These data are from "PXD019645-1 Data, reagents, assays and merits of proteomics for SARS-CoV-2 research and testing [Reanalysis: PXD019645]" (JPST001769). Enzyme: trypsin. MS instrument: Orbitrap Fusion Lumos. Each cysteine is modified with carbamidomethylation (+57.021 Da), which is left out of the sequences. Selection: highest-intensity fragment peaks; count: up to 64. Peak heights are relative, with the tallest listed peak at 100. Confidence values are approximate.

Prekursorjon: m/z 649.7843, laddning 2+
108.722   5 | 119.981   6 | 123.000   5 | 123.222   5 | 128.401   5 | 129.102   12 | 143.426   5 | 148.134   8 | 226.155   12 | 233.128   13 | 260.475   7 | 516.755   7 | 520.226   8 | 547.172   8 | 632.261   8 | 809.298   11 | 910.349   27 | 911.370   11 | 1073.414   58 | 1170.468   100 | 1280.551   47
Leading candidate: KPYTCEQCGR, 99%
PTMs: only the fixed ones
Calculated mass: 1297.5543 Da
Mass error: -0.2 ppm
Intensity explained: 59%
Backbone bonds with an ion: 5 of 9
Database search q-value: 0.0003
Labelled peaks: [(520.226, "y4"), (809.298, "y6"), (910.349, "y7"), (1073.414, "y8"), (1170.468, "y9"), (226.155, "b2")]